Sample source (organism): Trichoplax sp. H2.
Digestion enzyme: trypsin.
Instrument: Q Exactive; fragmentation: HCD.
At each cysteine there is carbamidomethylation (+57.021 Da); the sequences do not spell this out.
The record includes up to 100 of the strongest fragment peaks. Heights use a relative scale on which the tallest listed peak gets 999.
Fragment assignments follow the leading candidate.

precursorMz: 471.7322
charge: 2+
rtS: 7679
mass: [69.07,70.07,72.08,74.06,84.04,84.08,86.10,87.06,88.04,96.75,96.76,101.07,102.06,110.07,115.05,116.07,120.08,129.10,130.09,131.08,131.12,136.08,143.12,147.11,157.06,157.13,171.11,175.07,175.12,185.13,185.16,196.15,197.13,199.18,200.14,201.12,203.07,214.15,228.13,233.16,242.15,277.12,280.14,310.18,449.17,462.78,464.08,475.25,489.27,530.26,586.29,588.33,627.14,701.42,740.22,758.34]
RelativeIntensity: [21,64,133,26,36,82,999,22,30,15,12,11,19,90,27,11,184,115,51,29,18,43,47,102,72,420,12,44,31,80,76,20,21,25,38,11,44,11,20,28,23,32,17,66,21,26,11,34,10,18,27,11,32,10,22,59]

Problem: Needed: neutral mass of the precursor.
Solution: 941.450 Da [(m/z − 1.00728) × 2].

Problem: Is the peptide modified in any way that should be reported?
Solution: No reportable modification.

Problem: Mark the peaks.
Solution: 86.10 = immonium L/I, 157.13 = a2, 120.08 = immonium F, 129.10 = y1-H2O, 147.11 = y1, 84.08 = immonium K-NH3, 185.13 = b2, 310.18 = y2, 758.34 = y6, 130.09 = y1-NH3, 143.12 = internal-LG-CO, 136.08 = immonium Y, 84.04 = immonium E-H2O, 277.12 = internal-FE, 88.04 = immonium D, 586.29 = y4, 242.15 = b3, 449.17 = internal-GDFE, 102.06 = immonium E, 171.11 = internal-LG, 214.15 = a3

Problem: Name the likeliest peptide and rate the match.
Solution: ALGDFEYK
Conf.: 95%